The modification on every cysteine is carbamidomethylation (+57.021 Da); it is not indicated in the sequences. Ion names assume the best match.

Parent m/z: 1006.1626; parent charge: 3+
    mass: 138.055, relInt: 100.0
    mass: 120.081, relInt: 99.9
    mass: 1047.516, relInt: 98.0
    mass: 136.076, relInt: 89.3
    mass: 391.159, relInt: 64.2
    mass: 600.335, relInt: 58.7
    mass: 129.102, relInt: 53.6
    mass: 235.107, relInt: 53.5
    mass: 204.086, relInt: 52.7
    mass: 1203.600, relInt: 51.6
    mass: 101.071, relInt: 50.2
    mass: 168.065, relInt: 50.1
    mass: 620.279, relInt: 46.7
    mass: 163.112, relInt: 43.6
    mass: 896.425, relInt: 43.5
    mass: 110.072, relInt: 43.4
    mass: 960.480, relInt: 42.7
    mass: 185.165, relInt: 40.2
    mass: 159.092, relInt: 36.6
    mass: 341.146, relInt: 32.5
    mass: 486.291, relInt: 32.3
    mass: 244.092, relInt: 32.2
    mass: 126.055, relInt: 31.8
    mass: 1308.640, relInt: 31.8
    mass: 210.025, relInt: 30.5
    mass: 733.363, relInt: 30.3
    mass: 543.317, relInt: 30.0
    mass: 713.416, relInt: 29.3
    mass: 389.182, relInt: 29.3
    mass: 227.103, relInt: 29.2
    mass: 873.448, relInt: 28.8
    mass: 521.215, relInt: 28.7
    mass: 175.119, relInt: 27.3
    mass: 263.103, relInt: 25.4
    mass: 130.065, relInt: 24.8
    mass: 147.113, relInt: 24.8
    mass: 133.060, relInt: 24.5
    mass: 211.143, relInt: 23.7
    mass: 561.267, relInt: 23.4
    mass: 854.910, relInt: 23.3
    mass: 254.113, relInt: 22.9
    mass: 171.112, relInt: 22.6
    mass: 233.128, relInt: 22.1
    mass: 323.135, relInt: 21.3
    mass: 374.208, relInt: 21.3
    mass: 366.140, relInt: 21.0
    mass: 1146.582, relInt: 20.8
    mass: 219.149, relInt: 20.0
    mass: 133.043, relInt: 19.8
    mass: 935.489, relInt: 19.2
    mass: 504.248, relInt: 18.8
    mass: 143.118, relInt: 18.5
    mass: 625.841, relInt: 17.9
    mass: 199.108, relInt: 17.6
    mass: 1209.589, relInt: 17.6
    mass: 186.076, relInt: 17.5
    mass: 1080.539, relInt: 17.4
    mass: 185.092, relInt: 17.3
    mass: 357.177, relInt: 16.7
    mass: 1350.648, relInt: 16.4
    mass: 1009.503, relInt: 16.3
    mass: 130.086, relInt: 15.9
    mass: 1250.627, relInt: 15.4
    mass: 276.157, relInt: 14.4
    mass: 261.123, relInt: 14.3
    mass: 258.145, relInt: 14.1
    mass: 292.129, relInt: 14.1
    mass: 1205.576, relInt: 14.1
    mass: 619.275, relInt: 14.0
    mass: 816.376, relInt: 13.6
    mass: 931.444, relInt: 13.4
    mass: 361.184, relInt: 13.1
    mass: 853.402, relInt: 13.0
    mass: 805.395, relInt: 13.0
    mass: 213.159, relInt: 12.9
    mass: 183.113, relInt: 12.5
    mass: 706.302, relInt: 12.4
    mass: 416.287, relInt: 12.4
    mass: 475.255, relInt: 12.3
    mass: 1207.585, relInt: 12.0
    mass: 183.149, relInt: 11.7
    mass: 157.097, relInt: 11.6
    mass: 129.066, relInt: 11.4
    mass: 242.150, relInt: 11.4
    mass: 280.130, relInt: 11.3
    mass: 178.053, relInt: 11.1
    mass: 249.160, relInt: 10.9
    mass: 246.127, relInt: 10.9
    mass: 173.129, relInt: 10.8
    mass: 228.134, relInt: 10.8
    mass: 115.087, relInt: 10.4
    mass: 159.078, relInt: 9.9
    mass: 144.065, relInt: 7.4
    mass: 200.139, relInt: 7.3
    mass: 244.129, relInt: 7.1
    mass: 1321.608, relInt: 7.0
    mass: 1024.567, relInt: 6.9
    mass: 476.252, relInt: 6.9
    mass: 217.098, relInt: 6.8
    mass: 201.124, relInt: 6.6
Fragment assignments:
| m/z | ion |
|---|---|
| 147.113 | y1 |
| 276.157 | y2 |
| 486.291 | y4 |
| 543.317 | y5 |
| 600.335 | y6 |
| 713.416 | y7 |
| 873.448 | y8 |
| 960.480 | y9 |
| 1047.516 | y10 |
| 1146.582 | y11 |
| 1203.600 | y12 |
| 1350.648 | y13 |
| 854.910 | y17++ |
| 263.103 | b2 |
| 391.159 | b3 |
| 504.248 | b4 |
| 619.275 | b5 |
| 706.302 | b6 |
| 931.444 | b8 |
| 1207.585 | b10 |
| 1308.640 | b11 |
| 129.102 | y1-H2O |
| 130.086 | y1-NH3 |
| 258.145 | y2-H2O |
| 896.425 | y18-H2O++ |
| 816.376 | b7-H2O |
| 235.107 | a2 |
| 476.252 | a4 |
| 228.134 | int(LGG) |
| 244.129 | int(GVS) |
| 292.129 | int(SFG) |
| 357.177 | int(QLD) |
| 374.208 | int(PLY) |
| 475.255 | int(PLYT) |
| 101.071 | Q immonium |
| 120.081 | F immonium |
| 133.043 | C(cam) immonium |
| 136.076 | Y immonium |
Proposed sequence: N[Deamidated]FQLDSKPLYTPSSSFGVSSCLGGPLEK
How sure: very strong, 98%
PTMs: deamidation on N1
Calculated monoisotopic mass: 3015.4536 Da
Explained intensity: 47%
Protein: Laminin subunit alpha-3 (LAMA3, Q16787)
Taxon: Homo sapiens
Observed mass: 3015.466 Da

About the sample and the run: In terms of species, the sample is from Homo sapiens. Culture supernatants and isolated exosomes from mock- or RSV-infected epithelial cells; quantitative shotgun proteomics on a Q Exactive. The protein sample was treated with trypsin for digestion. Fragmentation = HCD.